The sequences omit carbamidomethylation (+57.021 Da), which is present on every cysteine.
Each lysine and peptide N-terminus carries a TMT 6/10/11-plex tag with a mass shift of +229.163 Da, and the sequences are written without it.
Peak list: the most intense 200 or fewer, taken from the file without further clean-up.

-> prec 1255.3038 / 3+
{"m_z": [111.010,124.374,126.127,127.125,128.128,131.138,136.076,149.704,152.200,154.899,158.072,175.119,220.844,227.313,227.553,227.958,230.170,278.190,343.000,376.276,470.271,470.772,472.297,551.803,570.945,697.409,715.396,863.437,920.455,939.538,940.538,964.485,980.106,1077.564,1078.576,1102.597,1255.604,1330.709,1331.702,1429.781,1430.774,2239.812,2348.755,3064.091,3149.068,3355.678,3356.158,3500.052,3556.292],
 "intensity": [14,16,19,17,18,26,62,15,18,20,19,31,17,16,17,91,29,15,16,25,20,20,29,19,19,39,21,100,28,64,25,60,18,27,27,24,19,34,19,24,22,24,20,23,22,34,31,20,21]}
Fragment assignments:
mz,ion
175.119,y1 +R
863.437,y7
964.485,y8 +T
1077.564,y9 +I
472.297,b2 +IE
697.409,b4 +PQ
939.538,b6 +LE
1102.597,b7 +Y
1330.709,b9 +ID
1429.781,b10 +V
136.076,imm. Y
230.170,cleaved tag
126.127,reporter
127.125,reporter
128.128,reporter
131.138,reporter
940.538,b6 isotope
1078.576,y9 isotope
1331.702,b9 isotope
1430.774,b10 isotope
Leading candidate: IEPQLEYIDVIEASYSNSGSYVITPSNYINR
Match confidence: 90%
Modifications: only the fixed ones
Calculated monoisotopic mass: 3762.8831 Da
Explained intensity: 51%
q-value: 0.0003
Protein: Protein mesh (mesh, Q0KHY3)
Observed mass: 3762.890 Da

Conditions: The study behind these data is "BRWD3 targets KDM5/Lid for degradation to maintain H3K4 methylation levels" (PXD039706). The sample originates from Drosophila melanogaster. Cleavage enzyme: trypsin. Which instrument and fragmentation? Orbitrap Fusion and HCD.